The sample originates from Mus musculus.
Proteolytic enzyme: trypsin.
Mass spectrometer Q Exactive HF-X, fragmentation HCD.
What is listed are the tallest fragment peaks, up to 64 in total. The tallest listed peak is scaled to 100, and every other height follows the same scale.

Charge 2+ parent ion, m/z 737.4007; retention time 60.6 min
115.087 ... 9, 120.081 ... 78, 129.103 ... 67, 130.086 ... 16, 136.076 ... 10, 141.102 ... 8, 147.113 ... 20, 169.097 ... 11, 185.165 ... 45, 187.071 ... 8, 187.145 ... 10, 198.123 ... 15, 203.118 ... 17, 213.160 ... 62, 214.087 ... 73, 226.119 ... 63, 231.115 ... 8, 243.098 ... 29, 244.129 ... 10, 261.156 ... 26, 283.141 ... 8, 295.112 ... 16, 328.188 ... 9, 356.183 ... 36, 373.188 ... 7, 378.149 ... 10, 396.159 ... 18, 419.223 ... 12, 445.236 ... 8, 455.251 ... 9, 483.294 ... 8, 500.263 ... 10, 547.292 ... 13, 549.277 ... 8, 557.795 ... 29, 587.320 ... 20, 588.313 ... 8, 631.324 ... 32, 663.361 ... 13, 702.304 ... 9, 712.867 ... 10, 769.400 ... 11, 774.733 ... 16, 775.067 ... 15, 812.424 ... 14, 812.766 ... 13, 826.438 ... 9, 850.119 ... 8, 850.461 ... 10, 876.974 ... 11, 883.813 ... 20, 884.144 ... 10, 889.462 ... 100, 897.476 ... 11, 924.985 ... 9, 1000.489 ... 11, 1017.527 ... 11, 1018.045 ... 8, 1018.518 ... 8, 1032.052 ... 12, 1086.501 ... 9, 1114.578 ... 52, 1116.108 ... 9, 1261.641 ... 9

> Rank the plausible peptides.
IVFPQPESTLTNK (0.99)

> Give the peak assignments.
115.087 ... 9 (?), 120.081 ... 78 (immonium F), 129.103 ... 67 (y_1-H2O), 130.086 ... 16 (y_1-NH3), 136.076 ... 10 (?), 141.102 ... 8 (?), 147.113 ... 20 (y_1), 169.097 ... 11 (?), 185.165 ... 45 (a_2), 187.071 ... 8 (?), 187.145 ... 10 (?), 198.123 ... 15 (internal PQ-CO), 203.118 ... 17 (?), 213.160 ... 62 (b_2), 214.087 ... 73 (?), 226.119 ... 63 (internal PQ), 231.115 ... 8 (?), 243.098 ... 29 (?), 244.129 ... 10 (y_2-NH3), 261.156 ... 26 (y_2), 283.141 ... 8 (?), 295.112 ... 16 (?), 328.188 ... 9 (?), 356.183 ... 36 (?), 373.188 ... 7 (internal FPQ), 378.149 ... 10 (?), 396.159 ... 18 (?), 419.223 ... 12 (?), 445.236 ... 8 (y_8^2+), 455.251 ... 9 (?), 483.294 ... 8 (?), 500.263 ... 10 (y_9-H2O^2+), 547.292 ... 13 (?), 549.277 ... 8 (y_10-NH3^2+), 557.795 ... 29 (y_10^2+), 587.320 ... 20 (?), 588.313 ... 8 (?), 631.324 ... 32 (y_11^2+), 663.361 ... 13 (y_6), 702.304 ... 9 (?), 712.867 ... 10 (?), 769.400 ... 11 (?), 774.733 ... 16 (?), 775.067 ... 15 (?), 812.424 ... 14 (?), 812.766 ... 13 (?), 826.438 ... 9 (?), 850.119 ... 8 (?), 850.461 ... 10 (?), 876.974 ... 11 (?), 883.813 ... 20 (?), 884.144 ... 10 (?), 889.462 ... 100 (y_8), 897.476 ... 11 (?), 924.985 ... 9 (?), 1000.489 ... 11 (y_9-NH3), 1017.527 ... 11 (y_9), 1018.045 ... 8 (?), 1018.518 ... 8 (?), 1032.052 ... 12 (?), 1086.501 ... 9 (?), 1114.578 ... 52 (y_10), 1116.108 ... 9 (?), 1261.641 ... 9 (y_11)
Likely also present: FM(ox)TLLGHSRPIWYVGRDPAAAPATGNK [z=4] - b_2 295.11, b_3 396.16, y_4 419.22, y_6 587.32, y_10 897.48